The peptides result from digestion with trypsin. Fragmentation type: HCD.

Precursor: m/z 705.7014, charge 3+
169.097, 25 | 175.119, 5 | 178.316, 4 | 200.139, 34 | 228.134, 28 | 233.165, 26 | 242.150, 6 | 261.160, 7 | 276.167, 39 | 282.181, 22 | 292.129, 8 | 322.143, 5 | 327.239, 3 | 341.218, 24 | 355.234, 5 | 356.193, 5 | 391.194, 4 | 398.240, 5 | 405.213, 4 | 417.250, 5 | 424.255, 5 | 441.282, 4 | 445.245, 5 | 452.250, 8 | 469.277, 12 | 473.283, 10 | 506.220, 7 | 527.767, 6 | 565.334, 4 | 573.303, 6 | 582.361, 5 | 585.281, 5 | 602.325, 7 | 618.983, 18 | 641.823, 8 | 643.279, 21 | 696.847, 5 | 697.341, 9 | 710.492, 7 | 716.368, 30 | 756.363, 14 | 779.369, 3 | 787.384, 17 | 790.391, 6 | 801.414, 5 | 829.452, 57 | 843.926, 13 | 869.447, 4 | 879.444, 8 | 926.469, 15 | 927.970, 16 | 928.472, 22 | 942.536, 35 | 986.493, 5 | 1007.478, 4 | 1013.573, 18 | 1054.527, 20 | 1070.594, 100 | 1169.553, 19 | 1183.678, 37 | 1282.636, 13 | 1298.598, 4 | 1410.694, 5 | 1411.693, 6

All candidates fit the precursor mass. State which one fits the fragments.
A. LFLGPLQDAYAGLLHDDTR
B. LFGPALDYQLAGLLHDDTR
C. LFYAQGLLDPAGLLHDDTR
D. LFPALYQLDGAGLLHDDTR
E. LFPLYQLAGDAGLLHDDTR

D - LFPALYQLDGAGLLHDDTR.

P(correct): 99%
Fragment annotation:
  276.167 y2
  233.165 a2
  928.472 y17²⁺+i
  282.181 internal PAL
  643.279 y5
  1054.527 y10
  1169.553 y11
  618.983 y17³⁺
  787.384 y14²⁺
  927.970 y17²⁺
  926.469 y8
  756.363 y6
  1282.636 y12
  843.926 y15²⁺
  697.341 y13-NH3²⁺
  641.823 y12²⁺
  879.444 y16²⁺
  261.160 b2
  506.220 y4
  1411.693 y13+i
  242.150 internal AGL
  527.767 y10²⁺
  573.303 internal PALYQ
  445.245 internal PALY
  175.119 y1
  1410.694 y13
  585.281 y11²⁺
  322.143 y5²⁺
  355.234 internal AGLL
  696.847 y13-H2O²⁺
  405.213 internal LYQ
  391.194 y3
  869.447 y7
Probable second peptide in the scan: NLLGAILNEGGLAR, charge 2, m/z 705.91; its peaks: b2 228.134, b3 341.218, b4 398.240, b5 469.277, y5 473.283, b6 582.361, y6 602.325, y7 716.368, y8 829.452, y9 942.536, y10 1013.573, y11 1070.594, y12 1183.678